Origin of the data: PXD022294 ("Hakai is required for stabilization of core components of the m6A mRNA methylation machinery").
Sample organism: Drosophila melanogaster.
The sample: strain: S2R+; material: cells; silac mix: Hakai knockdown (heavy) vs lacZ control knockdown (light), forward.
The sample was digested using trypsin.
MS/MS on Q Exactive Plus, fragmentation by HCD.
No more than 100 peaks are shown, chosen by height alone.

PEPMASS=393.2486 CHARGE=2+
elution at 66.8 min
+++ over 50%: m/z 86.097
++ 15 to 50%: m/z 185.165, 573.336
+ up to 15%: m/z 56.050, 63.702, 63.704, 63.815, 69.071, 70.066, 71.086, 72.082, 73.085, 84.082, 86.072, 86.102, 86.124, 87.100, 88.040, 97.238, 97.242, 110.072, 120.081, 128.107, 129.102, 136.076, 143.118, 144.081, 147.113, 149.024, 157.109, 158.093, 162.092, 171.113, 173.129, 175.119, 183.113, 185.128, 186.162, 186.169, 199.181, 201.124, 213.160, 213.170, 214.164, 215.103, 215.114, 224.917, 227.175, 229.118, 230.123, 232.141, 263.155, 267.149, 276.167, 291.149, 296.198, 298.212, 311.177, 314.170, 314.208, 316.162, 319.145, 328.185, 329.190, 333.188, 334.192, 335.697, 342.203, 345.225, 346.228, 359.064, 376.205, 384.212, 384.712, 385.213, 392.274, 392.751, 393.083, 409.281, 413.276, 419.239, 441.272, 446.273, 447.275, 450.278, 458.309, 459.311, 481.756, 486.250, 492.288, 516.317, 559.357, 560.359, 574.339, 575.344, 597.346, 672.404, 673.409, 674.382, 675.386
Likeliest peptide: IVDLIGR
Conf.: 0.99
Other candidates: none found
Modified residues: none
Formula: C35H64N10O10
Theoretical neutral mass: 784.4807 Da
Error: +2.5 ppm
Matched intensity: 76%
Observed mass: 784.483 Da
Residues the ladder does not order: none
Annotated peaks: 72.082 Imm-V, 73.085 Imm-V iso1, 86.097 Imm-L/I, 87.100 Imm-L/I iso1, 88.040 Imm-D, 143.118 int(IG-CO), 157.109 y1-H2O, 158.093 y1-NH3, 171.113 int(IG), 175.119 y1, 185.165 a2, 186.169 a2 iso1, 199.181 int(LI-CO), 201.124 int(DL-CO), 213.160 b2, 214.164 b2 iso1, 215.103 int(VD), 215.114 y2-NH3, 227.175 int(LI), 229.118 int(DL), 230.123 int(DL) iso1, 232.141 y2, 328.185 b3, 329.190 b3 iso1, 342.203 int(DLI), 345.225 y3, 346.228 y3 iso1, 413.276 a4, 441.272 b4, 458.309 y4, 459.311 y4 iso1, 573.336 y5, 574.339 y5 iso1, 575.344 y5 iso2, 672.404 y6, 673.409 y6 iso1